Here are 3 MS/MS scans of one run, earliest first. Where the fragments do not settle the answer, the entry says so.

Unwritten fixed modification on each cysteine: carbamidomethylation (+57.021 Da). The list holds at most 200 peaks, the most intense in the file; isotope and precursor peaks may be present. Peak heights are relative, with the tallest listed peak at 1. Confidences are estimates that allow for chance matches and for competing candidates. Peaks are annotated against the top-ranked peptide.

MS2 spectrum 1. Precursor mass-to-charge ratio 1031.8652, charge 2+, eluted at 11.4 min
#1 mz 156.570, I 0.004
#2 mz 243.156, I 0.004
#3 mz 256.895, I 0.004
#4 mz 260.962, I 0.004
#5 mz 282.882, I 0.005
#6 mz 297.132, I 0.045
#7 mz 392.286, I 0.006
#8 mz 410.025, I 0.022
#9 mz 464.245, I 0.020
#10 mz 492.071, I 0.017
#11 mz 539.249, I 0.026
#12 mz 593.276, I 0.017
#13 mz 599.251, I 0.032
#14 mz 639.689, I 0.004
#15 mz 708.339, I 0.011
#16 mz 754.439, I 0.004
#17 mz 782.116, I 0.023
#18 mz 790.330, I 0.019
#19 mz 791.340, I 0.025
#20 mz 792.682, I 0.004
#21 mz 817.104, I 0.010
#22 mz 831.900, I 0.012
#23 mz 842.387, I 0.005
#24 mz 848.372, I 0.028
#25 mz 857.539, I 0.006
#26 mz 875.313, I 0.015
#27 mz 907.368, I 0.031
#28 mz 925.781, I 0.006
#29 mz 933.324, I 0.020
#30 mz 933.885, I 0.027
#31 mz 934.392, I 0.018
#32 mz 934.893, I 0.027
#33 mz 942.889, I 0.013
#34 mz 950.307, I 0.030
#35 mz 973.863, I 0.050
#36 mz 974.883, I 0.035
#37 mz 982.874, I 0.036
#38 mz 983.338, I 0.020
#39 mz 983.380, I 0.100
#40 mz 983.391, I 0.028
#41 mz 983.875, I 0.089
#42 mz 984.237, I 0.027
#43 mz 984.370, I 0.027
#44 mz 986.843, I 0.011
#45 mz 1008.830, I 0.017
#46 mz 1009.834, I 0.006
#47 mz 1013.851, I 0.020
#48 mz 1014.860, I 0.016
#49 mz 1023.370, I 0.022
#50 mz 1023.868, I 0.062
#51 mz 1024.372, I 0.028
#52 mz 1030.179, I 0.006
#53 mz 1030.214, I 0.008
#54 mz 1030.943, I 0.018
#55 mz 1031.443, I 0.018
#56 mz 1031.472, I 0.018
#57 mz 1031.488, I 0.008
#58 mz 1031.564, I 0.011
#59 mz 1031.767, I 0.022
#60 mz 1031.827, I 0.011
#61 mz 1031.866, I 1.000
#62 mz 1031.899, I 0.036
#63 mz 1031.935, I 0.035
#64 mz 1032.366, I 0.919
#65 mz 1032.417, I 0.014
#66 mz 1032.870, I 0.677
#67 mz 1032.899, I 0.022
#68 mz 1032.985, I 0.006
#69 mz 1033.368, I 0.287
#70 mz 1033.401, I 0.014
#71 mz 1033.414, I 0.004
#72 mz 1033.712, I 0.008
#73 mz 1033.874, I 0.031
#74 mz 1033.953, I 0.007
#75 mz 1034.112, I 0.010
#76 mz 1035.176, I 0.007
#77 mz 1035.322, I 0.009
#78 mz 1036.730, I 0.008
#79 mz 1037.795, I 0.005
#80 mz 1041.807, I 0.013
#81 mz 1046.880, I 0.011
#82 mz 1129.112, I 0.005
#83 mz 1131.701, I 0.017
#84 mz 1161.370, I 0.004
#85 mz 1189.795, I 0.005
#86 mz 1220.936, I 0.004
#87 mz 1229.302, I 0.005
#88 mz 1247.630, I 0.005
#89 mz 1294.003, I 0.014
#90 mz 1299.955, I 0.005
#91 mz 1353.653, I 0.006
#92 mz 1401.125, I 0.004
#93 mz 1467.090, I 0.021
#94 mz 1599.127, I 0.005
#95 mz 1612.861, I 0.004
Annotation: none
Shortlist: unidentified
Precursor neutral mass: 2061.716 Da

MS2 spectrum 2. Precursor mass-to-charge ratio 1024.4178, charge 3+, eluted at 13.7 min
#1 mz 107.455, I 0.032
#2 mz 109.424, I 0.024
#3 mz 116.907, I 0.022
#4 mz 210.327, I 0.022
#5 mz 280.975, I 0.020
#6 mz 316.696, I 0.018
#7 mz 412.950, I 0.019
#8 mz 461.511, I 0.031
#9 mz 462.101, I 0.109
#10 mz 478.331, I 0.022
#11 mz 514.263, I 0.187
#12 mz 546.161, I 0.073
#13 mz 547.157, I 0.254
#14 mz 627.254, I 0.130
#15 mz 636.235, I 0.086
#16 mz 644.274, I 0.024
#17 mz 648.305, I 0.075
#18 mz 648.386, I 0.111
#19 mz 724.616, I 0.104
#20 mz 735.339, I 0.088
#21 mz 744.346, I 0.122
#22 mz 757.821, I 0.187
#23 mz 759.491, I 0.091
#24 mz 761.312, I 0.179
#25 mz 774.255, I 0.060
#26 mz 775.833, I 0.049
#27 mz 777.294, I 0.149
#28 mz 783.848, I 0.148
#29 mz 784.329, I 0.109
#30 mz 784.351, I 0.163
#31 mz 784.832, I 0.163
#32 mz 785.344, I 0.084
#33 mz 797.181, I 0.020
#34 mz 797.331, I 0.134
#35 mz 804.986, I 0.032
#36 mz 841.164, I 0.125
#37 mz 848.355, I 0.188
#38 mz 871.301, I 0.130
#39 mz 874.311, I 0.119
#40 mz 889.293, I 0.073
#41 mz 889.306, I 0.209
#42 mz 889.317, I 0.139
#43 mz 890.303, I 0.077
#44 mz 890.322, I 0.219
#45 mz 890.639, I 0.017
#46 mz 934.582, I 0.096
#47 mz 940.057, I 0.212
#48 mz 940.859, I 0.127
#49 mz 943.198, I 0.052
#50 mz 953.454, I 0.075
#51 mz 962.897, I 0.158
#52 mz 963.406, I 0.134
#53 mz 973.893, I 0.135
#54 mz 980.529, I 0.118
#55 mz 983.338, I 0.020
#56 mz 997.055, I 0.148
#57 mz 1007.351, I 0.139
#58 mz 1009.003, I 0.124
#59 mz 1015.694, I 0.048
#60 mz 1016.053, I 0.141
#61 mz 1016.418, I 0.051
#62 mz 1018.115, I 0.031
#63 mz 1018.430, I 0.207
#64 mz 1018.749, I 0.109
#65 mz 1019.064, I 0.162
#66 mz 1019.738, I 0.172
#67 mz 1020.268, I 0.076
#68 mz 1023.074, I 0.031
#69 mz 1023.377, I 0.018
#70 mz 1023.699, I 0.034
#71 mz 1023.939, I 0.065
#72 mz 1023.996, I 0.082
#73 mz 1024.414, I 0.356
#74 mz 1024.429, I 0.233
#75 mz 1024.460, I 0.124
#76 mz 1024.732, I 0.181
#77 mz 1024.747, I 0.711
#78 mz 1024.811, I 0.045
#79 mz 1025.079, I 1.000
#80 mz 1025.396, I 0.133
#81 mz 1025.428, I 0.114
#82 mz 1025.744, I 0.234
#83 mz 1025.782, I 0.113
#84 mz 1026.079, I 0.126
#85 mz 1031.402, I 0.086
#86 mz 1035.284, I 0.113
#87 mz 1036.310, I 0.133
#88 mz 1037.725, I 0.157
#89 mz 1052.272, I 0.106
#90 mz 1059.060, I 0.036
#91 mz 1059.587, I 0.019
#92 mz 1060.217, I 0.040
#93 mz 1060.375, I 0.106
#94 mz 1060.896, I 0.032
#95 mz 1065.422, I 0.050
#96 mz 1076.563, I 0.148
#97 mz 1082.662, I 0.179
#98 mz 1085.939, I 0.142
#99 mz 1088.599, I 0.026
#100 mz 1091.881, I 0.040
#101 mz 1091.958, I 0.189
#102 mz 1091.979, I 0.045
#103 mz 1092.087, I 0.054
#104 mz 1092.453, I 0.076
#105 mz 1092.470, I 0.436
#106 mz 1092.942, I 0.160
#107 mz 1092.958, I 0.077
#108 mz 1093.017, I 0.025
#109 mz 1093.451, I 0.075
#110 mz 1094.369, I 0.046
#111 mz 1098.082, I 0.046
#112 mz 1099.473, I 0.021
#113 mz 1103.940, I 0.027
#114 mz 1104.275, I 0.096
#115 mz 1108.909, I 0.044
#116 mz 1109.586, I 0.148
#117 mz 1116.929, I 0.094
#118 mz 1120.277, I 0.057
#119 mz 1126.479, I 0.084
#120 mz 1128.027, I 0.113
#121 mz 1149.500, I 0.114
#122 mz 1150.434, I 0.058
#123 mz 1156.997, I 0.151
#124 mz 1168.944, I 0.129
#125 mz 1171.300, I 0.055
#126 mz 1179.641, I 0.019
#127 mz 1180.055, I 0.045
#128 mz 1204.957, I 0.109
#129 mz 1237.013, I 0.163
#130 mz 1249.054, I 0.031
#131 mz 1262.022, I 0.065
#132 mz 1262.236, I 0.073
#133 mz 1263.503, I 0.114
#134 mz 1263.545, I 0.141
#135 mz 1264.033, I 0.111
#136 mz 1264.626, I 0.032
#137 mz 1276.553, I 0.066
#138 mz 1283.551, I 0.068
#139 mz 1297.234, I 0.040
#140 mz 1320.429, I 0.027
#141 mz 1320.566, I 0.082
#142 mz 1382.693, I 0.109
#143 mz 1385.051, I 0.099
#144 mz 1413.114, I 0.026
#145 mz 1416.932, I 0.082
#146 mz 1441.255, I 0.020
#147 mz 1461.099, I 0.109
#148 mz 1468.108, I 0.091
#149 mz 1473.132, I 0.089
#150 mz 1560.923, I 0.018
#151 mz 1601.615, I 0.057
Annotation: 546.161 b4, 627.254 y12^2, 648.305 y7, 735.339 y8, 871.301 b7-H2O, 889.306 b7, 890.303 b7 iso1, 1018.749 precursor-NH3^3, 1024.414 precursor^3, 1091.958 y20^2, 1092.453 y20^2 iso1, 1092.958 y20^2 iso2, 1093.451 y20^2 iso3, 1263.545 y23^2, 1385.051 y24^2
Shortlist: {"QSSY[+79.9663]SQQPYNNQGQQQNM[+15.9949]ESSGSQGGR": "low, 60%"}
Precursor neutral mass: 3070.232 Da

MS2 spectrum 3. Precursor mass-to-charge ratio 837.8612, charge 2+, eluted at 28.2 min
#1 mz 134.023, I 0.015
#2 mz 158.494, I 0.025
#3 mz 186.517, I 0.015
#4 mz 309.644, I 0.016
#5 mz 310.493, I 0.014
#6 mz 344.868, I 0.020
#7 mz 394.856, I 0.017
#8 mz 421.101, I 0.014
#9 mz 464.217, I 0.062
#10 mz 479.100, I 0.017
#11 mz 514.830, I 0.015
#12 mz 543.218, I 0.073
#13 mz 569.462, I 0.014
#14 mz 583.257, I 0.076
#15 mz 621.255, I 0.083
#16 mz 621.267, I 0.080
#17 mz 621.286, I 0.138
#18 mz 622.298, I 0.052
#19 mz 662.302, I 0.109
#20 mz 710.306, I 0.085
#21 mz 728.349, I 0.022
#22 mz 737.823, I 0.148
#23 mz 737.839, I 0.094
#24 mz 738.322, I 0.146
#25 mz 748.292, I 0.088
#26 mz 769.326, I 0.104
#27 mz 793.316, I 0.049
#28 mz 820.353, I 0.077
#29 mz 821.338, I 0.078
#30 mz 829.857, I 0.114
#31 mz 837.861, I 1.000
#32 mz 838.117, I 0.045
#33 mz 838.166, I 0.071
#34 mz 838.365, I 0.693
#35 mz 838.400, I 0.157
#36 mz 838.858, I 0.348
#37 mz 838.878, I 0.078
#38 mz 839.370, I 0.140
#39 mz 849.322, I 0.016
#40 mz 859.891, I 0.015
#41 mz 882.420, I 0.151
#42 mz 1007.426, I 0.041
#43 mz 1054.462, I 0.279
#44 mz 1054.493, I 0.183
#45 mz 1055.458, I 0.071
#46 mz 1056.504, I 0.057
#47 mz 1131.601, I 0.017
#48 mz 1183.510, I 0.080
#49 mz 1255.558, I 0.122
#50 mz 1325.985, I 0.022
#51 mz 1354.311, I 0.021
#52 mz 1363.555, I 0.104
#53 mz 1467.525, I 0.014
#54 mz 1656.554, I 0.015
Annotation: 583.257 y9-H2O^2, 621.255 b6, 737.823 y12^2, 738.322 y12^2 iso1, 769.326 y5, 837.861 precursor^2, 838.365 precursor^2 iso1, 882.420 y6, 1007.426 b10, 1054.462 y8, 1055.458 y8 iso1, 1183.510 y9, 1363.555 b12
Shortlist: {"AEGYAEGDLTLY[+79.9663]HR": "high, 99%"}
Theoretical neutral mass: 1673.7087 Da; Protein: pre-rRNA 2'-O-ribose RNA methyltransferase FTSJ3 (FTSJ3, Q8IY81); Precursor neutral mass: 1673.708 Da

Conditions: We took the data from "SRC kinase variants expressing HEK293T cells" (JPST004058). Taxon: Homo sapiens. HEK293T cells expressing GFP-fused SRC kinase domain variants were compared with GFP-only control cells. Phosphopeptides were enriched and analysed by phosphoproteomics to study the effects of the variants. The protease here was trypsin.